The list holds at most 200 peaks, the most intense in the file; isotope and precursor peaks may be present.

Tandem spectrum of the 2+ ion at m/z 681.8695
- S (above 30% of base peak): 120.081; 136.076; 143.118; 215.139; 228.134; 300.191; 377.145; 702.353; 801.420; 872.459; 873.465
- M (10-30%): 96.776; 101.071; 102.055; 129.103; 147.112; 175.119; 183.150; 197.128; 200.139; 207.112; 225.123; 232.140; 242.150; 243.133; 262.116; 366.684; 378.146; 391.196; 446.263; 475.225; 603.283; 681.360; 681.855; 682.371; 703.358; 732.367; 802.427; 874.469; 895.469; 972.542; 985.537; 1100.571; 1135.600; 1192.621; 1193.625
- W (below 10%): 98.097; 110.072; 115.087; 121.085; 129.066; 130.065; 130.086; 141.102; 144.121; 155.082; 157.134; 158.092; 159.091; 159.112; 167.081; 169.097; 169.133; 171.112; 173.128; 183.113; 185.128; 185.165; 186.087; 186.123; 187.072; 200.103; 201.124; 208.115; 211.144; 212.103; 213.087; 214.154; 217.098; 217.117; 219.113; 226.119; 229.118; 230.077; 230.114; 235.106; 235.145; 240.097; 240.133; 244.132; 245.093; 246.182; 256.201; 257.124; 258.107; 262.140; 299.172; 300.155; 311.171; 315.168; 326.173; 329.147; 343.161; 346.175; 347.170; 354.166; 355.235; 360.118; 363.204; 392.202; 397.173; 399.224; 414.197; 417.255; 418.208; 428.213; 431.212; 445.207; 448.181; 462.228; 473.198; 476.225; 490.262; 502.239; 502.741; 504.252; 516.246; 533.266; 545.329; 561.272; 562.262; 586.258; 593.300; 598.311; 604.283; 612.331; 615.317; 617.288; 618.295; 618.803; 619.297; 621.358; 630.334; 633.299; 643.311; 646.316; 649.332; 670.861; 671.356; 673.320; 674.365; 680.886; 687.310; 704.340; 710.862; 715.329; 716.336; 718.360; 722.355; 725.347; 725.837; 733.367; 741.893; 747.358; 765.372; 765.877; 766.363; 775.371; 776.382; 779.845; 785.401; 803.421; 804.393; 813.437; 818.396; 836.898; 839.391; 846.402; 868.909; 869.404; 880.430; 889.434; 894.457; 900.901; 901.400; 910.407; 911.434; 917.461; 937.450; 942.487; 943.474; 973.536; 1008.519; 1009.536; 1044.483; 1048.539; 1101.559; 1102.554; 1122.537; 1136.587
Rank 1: [+57.0215]-LGYVAQEVAIDK
Est. probability: 80%
Neutral mass: 1361.724 Da
Ions assigned: imm. Q = 101.071, imm. E = 102.055, y1-H2O = 129.103, y1-NH3 = 130.086, imm. Y = 136.076, a1 = 143.118, a1 isotope = 144.121, y1 = 147.112, b1 = 171.112, a2 = 200.139, b2 = 228.134, y2-H2O = 244.132, y2 = 262.140, internal VAQ = 299.172, internal EVA = 300.155, internal AQE = 329.147, a3 = 363.204, b3 = 391.196, b3 isotope = 392.202, internal VAID = 399.224, internal VAQE = 428.213, y4 = 446.263, b4 = 490.262, y5 = 545.329, b6-H2O = 671.356, y6 = 674.365, y7-NH3 = 785.401, b7 = 818.396, y8 = 873.465, y8 isotope = 874.469, b8 = 917.461, y9 = 972.542, y10 = 1135.600, y11 = 1192.621, y11 isotope = 1193.625

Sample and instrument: Sample conditions: organism: Synechococcus; treatment: cyanophage infection. Enzyme used for proteolysis: trypsin. Acquisition details: instrument Q Exactive, fragmentation HCD.